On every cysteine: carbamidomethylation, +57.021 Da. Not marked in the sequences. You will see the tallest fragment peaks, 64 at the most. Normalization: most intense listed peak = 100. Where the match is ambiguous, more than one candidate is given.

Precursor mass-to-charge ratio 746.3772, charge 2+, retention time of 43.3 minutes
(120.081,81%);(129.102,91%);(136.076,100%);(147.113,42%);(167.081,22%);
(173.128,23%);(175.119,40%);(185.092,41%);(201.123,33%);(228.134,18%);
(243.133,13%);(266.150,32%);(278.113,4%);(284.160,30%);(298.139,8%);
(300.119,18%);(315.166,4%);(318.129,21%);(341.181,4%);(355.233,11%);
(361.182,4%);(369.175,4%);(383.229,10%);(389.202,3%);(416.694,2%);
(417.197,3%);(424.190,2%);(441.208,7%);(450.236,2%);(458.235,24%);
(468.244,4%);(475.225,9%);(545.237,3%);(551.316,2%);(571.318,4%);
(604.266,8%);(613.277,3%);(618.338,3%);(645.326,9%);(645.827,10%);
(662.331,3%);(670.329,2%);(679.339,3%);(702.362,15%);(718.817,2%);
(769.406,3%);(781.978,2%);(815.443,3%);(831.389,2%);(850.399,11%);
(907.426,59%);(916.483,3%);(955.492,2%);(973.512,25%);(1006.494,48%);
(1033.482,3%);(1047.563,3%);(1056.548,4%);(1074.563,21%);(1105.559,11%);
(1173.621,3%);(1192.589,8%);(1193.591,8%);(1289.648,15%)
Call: TTPSVVGFVENGER 99%
Modified residues: none
Calculated mass: 1490.7365 Da
Precursor mass error: +2.2 ppm
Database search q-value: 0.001
Observed mass: 1490.740 Da
Order not fixed by the main ion series: F8-V9, G12-E13
Peak labels: 120.081 Imm-F, 175.119 y1, 185.092 b2-H2O, 266.150 int(PSV-H2O), 284.160 int(PSV), 361.182 y3, 369.175 b4-H2O, 383.229 int(PSVV), 417.197 y7-NH3++, 468.244 b5-H2O, 475.225 y4, 604.266 y5, 645.326 y12++, 645.827 y12++ iso1, 850.399 y7, 907.426 y8, 1006.494 y9, 1105.559 y10, 1192.589 y11, 1193.591 y11 iso1, 1289.648 y12

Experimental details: Proteins were cut into peptides with trypsin. MS/MS acquired on Q Exactive HF.